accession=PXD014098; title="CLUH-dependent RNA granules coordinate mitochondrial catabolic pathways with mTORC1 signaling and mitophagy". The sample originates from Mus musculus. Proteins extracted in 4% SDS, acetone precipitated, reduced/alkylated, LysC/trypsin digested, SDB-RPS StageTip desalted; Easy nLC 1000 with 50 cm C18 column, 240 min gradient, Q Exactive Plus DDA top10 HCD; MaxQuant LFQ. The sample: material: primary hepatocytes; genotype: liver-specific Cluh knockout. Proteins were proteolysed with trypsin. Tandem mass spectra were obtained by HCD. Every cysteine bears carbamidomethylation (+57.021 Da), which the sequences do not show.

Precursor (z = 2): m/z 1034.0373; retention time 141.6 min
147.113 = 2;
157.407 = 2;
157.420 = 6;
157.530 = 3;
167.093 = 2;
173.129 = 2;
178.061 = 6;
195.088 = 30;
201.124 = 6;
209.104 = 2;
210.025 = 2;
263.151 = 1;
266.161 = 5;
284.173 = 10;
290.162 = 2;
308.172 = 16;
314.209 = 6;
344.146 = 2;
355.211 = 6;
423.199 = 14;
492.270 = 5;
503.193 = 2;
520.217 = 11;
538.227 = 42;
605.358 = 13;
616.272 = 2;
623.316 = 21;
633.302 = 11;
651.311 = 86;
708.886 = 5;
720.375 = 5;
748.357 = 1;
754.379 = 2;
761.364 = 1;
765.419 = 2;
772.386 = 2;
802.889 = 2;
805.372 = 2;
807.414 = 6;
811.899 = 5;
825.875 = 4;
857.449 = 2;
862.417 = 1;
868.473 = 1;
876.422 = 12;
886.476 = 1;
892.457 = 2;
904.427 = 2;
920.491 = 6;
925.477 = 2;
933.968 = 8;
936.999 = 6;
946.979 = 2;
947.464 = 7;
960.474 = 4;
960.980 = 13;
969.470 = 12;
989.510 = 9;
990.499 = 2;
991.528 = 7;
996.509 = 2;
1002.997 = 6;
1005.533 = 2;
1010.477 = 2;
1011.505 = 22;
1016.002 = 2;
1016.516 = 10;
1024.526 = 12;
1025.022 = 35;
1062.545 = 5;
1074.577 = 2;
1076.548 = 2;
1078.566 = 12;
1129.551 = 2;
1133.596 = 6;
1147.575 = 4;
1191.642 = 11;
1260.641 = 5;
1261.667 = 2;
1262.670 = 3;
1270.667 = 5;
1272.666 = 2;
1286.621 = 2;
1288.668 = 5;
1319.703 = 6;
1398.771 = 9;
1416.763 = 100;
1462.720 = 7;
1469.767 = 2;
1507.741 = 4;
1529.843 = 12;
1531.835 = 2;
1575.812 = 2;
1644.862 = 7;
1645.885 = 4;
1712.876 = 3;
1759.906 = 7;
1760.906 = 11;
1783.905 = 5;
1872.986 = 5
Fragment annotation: {"y1": 147.113, "y2": 284.173, "y3": 355.211, "y4": 492.270, "y5": 605.358, "y6": 720.375, "y7": 807.414, "y8": 920.491, "y9": 991.528, "y10": 1078.566, "y11": 1191.642, "y12": 1262.670, "y13": 1319.703, "y14": 1416.763, "y14^2": 708.886, "y15": 1529.843, "y15^2": 765.419, "y16": 1644.862, "y17": 1759.906, "y18": 1872.986, "y18^2": 936.999, "y19^2": 1005.533, "b2": 195.088, "b3": 308.172, "b4": 423.199, "b5": 538.227, "b6": 651.311, "b7": 748.357, "b8": 805.372, "b9": 876.422, "b10": 989.510, "b11": 1076.548, "b12": 1147.575, "b13": 1260.641, "b15": 1462.720, "b16": 1575.812, "b17": 1712.876, "b18": 1783.905, "b18^2": 892.457, "b19^2": 960.980, "y2-H2O": 266.161, "y14-H2O": 1398.771, "y19-H2O^2": 996.509, "b3-H2O": 290.162, "b5-H2O": 520.217, "b6-H2O": 633.302, "b12-H2O": 1129.551, "a2": 167.093, "a6": 623.316, "prec-H2O^2": 1025.022, "internal LS-CO": 173.129, "internal LS": 201.124, "internal HA": 209.104, "internal LDD": 344.146, "y17 M+1": 1760.906}
Call: GHLDDLPGALSALSDLHAHK - high
Modifications: none | Formula: C90H143N27O29 | Share of listed intensity explained: 77% | Observed mass: 2066.060 Da | Peptide ends: one end was not made by the enzyme